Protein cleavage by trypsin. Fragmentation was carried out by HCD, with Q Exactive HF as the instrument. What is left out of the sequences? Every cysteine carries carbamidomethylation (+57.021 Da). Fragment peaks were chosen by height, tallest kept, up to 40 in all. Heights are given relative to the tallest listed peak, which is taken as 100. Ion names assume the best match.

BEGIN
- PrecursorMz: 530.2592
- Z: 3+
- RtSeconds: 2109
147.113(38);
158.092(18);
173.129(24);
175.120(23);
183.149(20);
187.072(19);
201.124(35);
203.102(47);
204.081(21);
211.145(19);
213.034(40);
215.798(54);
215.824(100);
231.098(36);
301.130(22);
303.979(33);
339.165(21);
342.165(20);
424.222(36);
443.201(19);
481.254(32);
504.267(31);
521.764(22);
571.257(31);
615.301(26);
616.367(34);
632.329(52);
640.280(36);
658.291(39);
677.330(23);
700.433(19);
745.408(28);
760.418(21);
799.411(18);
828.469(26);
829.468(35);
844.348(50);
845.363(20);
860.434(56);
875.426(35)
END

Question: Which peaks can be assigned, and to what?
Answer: y7 at 860.43, y5 at 632.33, b10 at 844.35, b8 at 658.29, y1 at 147.11, b8-18 at 640.28, b7 at 571.26, y4 at 504.27, y6 at 745.41, y5-17 at 615.30, b5 at 443.20

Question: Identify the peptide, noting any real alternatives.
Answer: GGRGDAGSADIQDLEK, confident, 99%